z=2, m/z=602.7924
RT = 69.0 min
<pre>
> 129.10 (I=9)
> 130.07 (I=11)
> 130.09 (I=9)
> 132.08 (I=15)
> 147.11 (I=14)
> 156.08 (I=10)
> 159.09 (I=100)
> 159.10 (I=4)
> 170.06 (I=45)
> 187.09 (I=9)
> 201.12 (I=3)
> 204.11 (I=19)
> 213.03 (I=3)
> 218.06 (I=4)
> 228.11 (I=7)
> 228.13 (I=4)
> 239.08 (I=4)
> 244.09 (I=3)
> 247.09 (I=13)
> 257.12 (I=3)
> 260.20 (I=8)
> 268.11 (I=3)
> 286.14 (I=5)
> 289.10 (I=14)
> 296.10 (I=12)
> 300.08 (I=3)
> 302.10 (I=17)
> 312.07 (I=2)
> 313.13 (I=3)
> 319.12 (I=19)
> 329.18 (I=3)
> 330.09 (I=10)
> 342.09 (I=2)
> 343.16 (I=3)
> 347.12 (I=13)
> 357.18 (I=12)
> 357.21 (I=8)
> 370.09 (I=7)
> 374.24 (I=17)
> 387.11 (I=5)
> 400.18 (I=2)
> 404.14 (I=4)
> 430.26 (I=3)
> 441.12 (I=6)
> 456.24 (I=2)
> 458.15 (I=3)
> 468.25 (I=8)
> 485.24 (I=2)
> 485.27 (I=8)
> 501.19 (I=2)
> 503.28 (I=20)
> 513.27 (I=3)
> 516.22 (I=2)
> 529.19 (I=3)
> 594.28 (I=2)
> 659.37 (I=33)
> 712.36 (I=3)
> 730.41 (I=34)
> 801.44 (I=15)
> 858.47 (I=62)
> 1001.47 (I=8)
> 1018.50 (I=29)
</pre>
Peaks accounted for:
mz,ion
147.11,y1
260.20,y2
374.24,y3
503.28,y4
659.37,y6
730.41,y7
801.44,y8
858.47,y9
1018.50,y10
347.12,b2
404.14,b3
129.10,y1-H2O
130.09,y1-NH3
357.21,y3-NH3
485.27,y4-H2O
1001.47,y10-NH3
319.12,a2
594.28,parent-NH3(2+)
218.06,internal C[Carbamidomethyl]G
228.13,internal NI
244.09,internal EN
257.12,internal GAAG
286.14,internal GVE
289.10,internal C[Carbamidomethyl]GA
343.16,internal VEN
357.18,internal ENI
400.18,internal GVEN
456.24,internal VENI
159.09,immonium W
Top hit: WC[Carbamidomethyl]GAAGVENIK (99%)
PTMs: carbamidomethylation on C2
Formula: C52H81N15O16S
Explained intensity: 66%
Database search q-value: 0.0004
Precursor neutral mass: 1203.570 Da

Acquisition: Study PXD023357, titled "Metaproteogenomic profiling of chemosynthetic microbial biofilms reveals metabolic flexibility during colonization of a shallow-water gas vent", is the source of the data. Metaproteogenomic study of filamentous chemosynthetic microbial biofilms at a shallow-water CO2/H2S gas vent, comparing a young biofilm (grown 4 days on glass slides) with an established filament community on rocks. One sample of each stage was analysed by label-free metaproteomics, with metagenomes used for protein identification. Recorded for this sample: organism: microbial mat metagenome (Epsilon- and Gammaproteobacteria); material: filamentous microbial biofilm; setting: shallow-water marine gas vent, about 3 m depth; extract: total protein, Laemmli buffer and urea, in-gel trypsin digest; method: label-free nanoLC-MS/MS, C18, Q Exactive HF, data-dependent acquisition. Cleaved with trypsin.